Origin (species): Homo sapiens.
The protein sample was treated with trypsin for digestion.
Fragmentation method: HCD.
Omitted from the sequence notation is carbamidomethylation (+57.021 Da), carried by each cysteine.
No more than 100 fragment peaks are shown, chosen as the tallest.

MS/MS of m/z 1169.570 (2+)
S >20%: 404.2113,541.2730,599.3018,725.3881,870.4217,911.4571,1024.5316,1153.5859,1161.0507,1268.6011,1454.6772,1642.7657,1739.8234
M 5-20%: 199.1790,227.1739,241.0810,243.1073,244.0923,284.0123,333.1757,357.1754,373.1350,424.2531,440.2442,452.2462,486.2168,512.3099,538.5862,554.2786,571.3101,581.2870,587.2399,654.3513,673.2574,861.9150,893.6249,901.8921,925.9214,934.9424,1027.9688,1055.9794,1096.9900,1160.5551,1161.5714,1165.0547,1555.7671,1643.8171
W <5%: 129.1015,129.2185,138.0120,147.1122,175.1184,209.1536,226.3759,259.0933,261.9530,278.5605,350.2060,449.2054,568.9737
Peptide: LLGGQEPSTWDELGEALHAGEK as its M+1 isotope
Posterior probability: 85%
Mods: none; Chemical formula: C102H157N27O36; Monoisotopic mass: 2336.1285 Da; Order taken from the database: G3-Q5, G14-E15, G20-E21
Annotated peaks:
y16 1739.8234
y5 541.2730
y9 911.4571
y12 1268.6011
y13 1454.6772
y16++ 870.4217
y4 404.2113
y10 1024.5316
precursor-NH3++ 13C 1161.0507
y7 725.3881
y15 1642.7657
y11 1153.5859
y20++ 1055.9794
y6 654.3513
y3 333.1757
y14 1555.7671
internal-PSTWD 587.2399
a2 199.1790
b5-NH3 452.2462
y17-H2O++ 925.9214
y16-NH3++ 861.9150
precursor-NH3++ 1160.5551
b6-NH3 581.2870
y17++ 934.9424
b2 227.1739
internal-GGQ 243.1073
y1-H2O 129.1015
y1 147.1122